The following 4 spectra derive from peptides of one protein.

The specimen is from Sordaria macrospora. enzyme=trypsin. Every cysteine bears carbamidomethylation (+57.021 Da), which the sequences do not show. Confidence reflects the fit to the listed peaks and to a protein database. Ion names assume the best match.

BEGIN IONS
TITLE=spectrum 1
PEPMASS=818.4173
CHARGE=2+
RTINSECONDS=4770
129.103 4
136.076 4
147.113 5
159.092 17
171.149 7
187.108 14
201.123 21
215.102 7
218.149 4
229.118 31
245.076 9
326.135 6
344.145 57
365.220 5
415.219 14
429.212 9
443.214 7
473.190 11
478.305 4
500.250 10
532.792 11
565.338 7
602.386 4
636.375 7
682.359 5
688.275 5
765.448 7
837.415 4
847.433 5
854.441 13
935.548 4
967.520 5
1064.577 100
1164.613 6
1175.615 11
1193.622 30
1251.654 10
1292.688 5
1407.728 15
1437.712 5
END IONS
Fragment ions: 129.103: y1-H2O | 147.113: y1 | 159.092: Imm-W | 187.108: internal DV-CO | 201.123: a2 | 215.102: internal DV | 218.149: y2 | 229.118: b2 | 245.076: internal ED | 326.135: b3-H2O | 344.145: b3 | 365.220: y3 | 415.219: a4 | 429.212: internal PIW[Dioxidation] | 443.214: b4 | 473.190: internal EDVE | 478.305: y4 | 500.250: internal PIW[Dioxidation]A | 532.792: y9++ | 565.338: y5 | 636.375: y6 | 837.415: y7-NH3 | 854.441: y7 | 967.520: y8 | 1064.577: y9 | 1175.615: y10-H2O | 1193.622: y10 | 1292.688: y11 | 1407.728: y12
Best match: VEDVEPIW[Dioxidation]ASLFAK (prob. 0.90)

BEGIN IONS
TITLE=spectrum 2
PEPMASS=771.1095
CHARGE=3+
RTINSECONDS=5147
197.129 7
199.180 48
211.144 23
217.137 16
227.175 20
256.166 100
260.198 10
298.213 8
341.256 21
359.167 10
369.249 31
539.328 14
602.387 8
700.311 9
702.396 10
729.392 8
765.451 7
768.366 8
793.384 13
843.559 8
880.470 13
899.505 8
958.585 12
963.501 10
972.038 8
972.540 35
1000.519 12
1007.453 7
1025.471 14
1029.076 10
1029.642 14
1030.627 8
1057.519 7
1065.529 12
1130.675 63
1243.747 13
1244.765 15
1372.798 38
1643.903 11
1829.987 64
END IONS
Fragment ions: 199.180: internal LI-CO | 227.175: internal LI | 256.166: b3 | 260.198: y2 | 298.213: internal ALI | 341.256: a4 | 369.249: b4 | 602.387: y5 | 843.559: y7 | 958.585: y8 | 972.038: y18++ | 1029.642: y9 | 1130.675: y10 | 1243.747: y11 | 1372.798: y12 | 1643.903: y15 | 1829.987: y17
Best match: AALILADDGVEITADKIQTLIK (prob. 0.99)

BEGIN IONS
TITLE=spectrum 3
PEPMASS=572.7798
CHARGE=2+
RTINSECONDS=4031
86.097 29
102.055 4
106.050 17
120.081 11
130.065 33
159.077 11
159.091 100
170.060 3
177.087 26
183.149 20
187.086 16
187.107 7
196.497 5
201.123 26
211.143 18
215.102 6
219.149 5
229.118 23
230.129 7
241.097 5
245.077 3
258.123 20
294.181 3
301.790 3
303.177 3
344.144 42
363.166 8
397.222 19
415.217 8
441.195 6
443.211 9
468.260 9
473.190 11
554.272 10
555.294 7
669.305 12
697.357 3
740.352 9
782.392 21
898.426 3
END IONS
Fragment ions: 86.097: Imm-L/I | 102.055: Imm-E | 106.050: y1 | 159.077: y2-H2O | 159.091: Imm-W | 177.087: y2 | 183.149: internal PI-CO | 187.107: internal DV-CO | 201.123: a2 | 211.143: internal PI | 215.102: internal DV | 229.118: b2 | 230.129: internal WA-CO | 245.077: internal ED | 258.123: internal WA | 344.144: b3 | 363.166: y3 | 397.222: internal PIW | 415.217: a4 | 441.195: internal DVEP | 443.211: b4 | 468.260: internal PIWA | 473.190: internal EDVE | 555.294: y5-H2O | 669.305: b6 | 782.392: b7 | 898.426: y8-H2O
Best match: VEDVEPIWAS (prob. 0.99)

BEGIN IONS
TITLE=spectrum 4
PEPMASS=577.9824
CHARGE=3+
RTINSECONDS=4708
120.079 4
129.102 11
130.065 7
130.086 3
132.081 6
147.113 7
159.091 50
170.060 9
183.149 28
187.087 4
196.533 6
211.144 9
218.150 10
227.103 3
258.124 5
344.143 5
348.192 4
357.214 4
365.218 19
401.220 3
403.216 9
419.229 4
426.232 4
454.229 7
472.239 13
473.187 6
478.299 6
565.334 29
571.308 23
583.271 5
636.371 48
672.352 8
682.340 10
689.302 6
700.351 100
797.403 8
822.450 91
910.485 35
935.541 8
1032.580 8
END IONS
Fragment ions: 120.079: Imm-F | 129.102: y1-H2O | 130.086: y1-NH3 | 147.113: y1 | 159.091: Imm-W | 211.144: b2-NH3 | 218.150: y2 | 227.103: internal EP | 258.124: internal WA | 344.143: internal VED | 348.192: y3-NH3 | 357.214: b3 | 365.218: y3 | 403.216: y7-NH3++ | 419.229: internal ASLF | 454.229: b4-H2O | 472.239: b4 | 473.187: internal EDVE | 478.299: y4 | 565.334: y5 | 571.308: b5 | 636.371: y6 | 672.352: a6 | 682.340: b6-H2O | 700.351: b6 | 797.403: b7 | 822.450: y7 | 910.485: b8 | 935.541: y8 | 1032.580: y9
Best match: KVEDVEPIWASLFAK (prob. 0.99)

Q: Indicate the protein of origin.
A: Large ribosomal subunit protein P1 (SMACR_05520, A0A8S8ZTY9).

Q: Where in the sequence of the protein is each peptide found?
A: AALILADDGVEITADKIQTLIK (11-32), KVEDVEPIWASLFAK (35-49), VEDVEPIWAS (36-45), VEDVEPIWASLFAK (36-49).

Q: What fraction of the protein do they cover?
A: 37/109 residues (34%).